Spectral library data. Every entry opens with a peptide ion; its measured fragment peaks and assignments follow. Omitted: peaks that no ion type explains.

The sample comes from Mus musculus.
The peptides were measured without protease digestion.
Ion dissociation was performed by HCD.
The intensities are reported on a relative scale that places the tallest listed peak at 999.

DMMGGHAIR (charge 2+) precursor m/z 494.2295
104.05 264 imm(M)
110.07 120 imm(H)
175.12 233 y1
219.08 999 a2
247.07 536 b2
248.65 110 y4++
277.16 76 y5++
288.20 86 y2
305.67 227 y6++
323.15 57 int(GGHA)
359.24 164 y3
371.20 454 y7++
436.72 61 y8++
496.30 93 y4
553.32 151 y5
610.34 933 y6
741.38 621 y7
Confidence: 0.99

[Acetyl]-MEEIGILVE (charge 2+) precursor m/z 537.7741
102.06 87 imm(E)
104.05 179 imm(M)
130.05 366 y1-H2O
146.06 410 a1
148.06 999 y1
174.06 450 b1
247.13 368 y2
284.20 317 int(IGI)
303.10 330 b2
383.27 75 int(GILV)
429.20 87 int(EEIG)
432.14 455 b3
545.23 218 b4
602.25 519 b5
Confidence: 0.99

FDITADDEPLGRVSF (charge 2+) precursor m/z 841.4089
120.08 521 imm(F)
166.09 139 y1
235.11 280 a2
253.12 142 y2
263.10 662 b2
376.19 179 b3
459.22 138 b4-H2O
477.24 170 b4
565.31 305 y5
775.45 999 y7
904.49 330 y8
1019.52 263 y9
1134.55 403 y10
1205.58 345 y11
1306.63 339 y12
Confidence: 0.99